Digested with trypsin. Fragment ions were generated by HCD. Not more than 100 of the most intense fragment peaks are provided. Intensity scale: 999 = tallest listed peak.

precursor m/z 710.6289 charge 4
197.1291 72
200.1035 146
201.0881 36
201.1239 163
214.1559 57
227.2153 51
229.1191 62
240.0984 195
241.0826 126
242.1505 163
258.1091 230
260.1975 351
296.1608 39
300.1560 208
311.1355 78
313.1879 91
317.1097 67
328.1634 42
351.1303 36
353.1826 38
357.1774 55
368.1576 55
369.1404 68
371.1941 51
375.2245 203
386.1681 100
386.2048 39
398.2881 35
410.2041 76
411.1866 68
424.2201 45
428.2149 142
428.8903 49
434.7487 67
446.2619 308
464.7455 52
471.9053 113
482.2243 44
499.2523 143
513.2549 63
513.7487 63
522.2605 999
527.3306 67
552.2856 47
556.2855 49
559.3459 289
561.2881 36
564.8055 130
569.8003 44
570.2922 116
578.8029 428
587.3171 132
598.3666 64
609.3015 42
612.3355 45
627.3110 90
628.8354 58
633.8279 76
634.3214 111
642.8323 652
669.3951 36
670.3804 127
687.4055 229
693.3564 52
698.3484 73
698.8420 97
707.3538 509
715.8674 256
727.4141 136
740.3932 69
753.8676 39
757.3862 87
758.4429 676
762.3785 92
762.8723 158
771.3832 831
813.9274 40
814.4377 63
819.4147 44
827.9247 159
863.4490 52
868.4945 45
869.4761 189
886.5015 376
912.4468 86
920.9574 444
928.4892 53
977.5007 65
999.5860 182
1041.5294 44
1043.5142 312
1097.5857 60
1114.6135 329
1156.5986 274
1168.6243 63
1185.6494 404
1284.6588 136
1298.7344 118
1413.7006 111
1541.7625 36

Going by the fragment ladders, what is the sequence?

The 4+ precursor at m/z 710.6289 corresponds to a neutral mass of 2838.486 Da.

y series read C-terminus first; origin at water plus a proton (19.018):
y2 260.1975: +241.1797 = a gap, perhaps K + L/I
y3 375.2245: +115.0270 = D
y4 446.2619: +71.0374 = A
y5 559.3459: +113.0840 = L/I
y6 687.4055: +128.0596 = Q
y7 758.4429: +71.0374 = A
y8 886.5015: +128.0586 = Q
y9 999.5860: +113.0845 = L/I
y10 1114.6135: +115.0275 = D
y11 1185.6494: +71.0359 = A
y12 1298.7344: +113.0850 = L/I
Difference between MH+ and the last y ion: 1540.76 = an unresolved gap

Reading the b ions from the N-terminus, with a proton (1.007) as the start:
b 398.2881: +397.2808 = an unresolved gap
b 527.3306: +129.0425 = E
b 598.3666: +71.0360 = A
b 727.4141: +129.0475 = E
b 814.4377: +87.0236 = S
b 928.4892: +114.0515 = N
b 1043.5142: +115.0250 = D
b 1156.5986: +113.0844 = L/I
b 1284.6588: +128.0602 = Q
b 1413.7006: +129.0418 = E
b 1541.7625: +128.0619 = Q

Together the steps give (397.2808 Da)EAESNDLQEQLADLQAQLAD(241.1797 Da), with each open stretch written as its mass. Leu and Ile weigh the same, so both are written L.

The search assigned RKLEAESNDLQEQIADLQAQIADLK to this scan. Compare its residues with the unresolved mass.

397.2808 Da is RKL, whose residues add up to 397.280.
241.1797 Da is LK, whose residues add up to 241.179.
Its calculated mass is 2838.472 Da, and the precursor gives 2838.486.

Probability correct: 99%
Explained peaks:
mz,ion
260.20,y2
375.22,y3
446.26,y4
559.35,y5
687.41,y6
758.44,y7
886.50,y8
999.59,y9
1114.61,y10
1185.65,y11
1298.73,y12
398.29,b3
527.33,b4
598.37,b5
727.41,b6
814.44,b7
928.49,b8
464.75,b8++
1043.51,b9
522.26,b9++
1156.60,b10
578.80,b10++
386.20,b10+++
1284.66,b11
642.83,b11++
428.89,b11+++
1413.70,b12
707.35,b12++
471.91,b12+++
1541.76,b13
771.38,b13++
827.92,b14++
552.29,b14+++
863.45,b15++
920.96,b16++
977.50,b17++
1041.53,b18++
669.40,y6-H2O
670.38,y6-NH3
868.49,y8-H2O
869.48,y8-NH3
434.75,y8-H2O++
1097.59,y10-NH3
1168.62,y11-NH3
513.25,b9-H2O++
513.75,b9-NH3++
569.80,b10-H2O++
570.29,b10-NH3++
633.83,b11-H2O++
634.32,b11-NH3++
698.35,b12-H2O++
698.84,b12-NH3++
762.38,b13-H2O++
762.87,b13-NH3++
819.41,b14-NH3++
912.45,b16-NH3++
200.10,QA internal
201.09,EA internal
201.12,DL-CO internal
214.16,LQ-CO internal
229.12,DL internal
240.10,QE-H2O internal
242.15,LQ internal
258.11,QE internal
300.16,IAD internal
313.19,QIA internal
317.11,SND internal
328.16,QAQ internal
353.18,LQE-H2O internal
357.18,DLQ internal
368.16,QEQ-H2O internal
371.19,LQE internal
386.17,QEQ internal
428.21,QIAD internal
499.25,LQEQ internal